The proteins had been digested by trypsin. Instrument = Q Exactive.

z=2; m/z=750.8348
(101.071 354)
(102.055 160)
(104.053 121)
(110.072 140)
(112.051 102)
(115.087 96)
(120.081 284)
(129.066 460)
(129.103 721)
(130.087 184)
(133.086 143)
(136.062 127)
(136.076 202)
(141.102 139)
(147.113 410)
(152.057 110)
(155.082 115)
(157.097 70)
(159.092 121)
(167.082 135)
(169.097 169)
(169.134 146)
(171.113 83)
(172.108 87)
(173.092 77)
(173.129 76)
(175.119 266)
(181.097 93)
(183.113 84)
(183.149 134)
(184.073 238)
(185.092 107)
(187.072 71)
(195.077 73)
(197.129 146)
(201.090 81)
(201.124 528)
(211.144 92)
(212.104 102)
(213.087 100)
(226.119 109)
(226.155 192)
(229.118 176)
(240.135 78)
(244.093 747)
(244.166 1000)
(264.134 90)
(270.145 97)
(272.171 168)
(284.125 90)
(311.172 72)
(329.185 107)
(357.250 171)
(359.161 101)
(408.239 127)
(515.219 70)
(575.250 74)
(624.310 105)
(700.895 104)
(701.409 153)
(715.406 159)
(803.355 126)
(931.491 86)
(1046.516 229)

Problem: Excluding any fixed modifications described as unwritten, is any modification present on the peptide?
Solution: Yes. Present: phosphorylation on S6.

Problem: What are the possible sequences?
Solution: GADLDS(ph)FTEQLPK
Chance of being right: 0.98
Not ruled out: none in contention

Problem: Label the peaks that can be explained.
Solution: 101.071 [a2], 102.055 [Imm-E], 120.081 [Imm-F], 129.066 [b2], 129.103 [y1-H2O], 130.087 [y1-NH3], 147.113 [y1], 226.155 [y2-H2O], 244.093 [b3], 244.166 [y2], 357.250 [y3], 715.406 [y6], 931.491 [y8-H3PO4], 1046.516 [y9-H3PO4]

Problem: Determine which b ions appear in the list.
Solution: b2 and b3.

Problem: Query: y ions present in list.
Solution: y1, y2, y3 and y6.

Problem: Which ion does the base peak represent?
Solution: For m/z 244.166, the assignment is y2: the last 2 residues (PK), charge 1+.